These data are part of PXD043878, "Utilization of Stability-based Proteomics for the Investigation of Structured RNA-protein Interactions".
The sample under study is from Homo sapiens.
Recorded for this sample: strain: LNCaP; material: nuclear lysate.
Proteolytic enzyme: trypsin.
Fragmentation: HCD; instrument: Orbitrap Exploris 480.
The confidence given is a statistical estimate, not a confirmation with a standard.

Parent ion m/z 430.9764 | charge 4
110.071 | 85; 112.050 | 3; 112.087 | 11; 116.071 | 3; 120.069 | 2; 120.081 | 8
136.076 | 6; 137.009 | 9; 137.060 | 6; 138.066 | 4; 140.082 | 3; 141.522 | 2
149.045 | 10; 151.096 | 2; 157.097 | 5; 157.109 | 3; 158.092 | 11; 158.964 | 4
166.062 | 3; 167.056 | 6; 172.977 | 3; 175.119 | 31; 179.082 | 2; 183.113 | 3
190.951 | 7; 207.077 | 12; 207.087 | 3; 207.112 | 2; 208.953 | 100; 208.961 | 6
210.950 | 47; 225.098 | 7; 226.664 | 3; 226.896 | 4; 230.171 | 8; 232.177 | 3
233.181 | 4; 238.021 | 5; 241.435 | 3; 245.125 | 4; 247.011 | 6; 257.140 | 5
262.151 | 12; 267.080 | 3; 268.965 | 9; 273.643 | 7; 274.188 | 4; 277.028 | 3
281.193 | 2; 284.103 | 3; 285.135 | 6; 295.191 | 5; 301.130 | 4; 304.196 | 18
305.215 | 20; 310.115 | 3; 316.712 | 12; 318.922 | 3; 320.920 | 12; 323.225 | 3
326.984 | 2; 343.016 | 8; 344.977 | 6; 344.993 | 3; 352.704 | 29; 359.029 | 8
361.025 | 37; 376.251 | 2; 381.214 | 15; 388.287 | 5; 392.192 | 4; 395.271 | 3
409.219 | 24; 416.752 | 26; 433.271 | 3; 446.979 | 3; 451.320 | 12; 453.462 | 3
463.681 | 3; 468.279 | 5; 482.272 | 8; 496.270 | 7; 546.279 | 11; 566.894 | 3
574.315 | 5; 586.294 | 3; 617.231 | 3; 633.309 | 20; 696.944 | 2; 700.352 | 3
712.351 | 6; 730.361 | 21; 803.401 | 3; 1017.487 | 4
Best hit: [TMTpro]-QRN[Deamidated]GVMPSHFSR, 98%
Modifications: a TMTpro tag on the N-terminus and deamidation on N3; Elemental formula: C67[13C]7H118N22[15N]2O21S; Calculated monoisotopic mass: 1719.8800 Da; Explained intensity: 39%; Cleavages seen: 10 of 11; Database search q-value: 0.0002; Species: Homo sapiens; Measured neutral mass: 1719.876 Da; Order taken from the database: V5-M6
Annotated peaks:
175.119	y1+
262.151	y2+
409.219	y3+
546.279	y4+
273.643	y4++
633.309	y5+
730.361	y6+
1017.487	y9+
433.271	b1+
295.191	b2++
352.704	b3++
381.214	b4++
496.270	b6++
157.109	y1-H2O+
158.092	y1-NH3+
245.125	y2-NH3+
392.192	y3-NH3+
712.351	y6-H2O+
110.071	immonium H
112.087	immonium R-NH3
120.081	immonium F
305.215	intact tag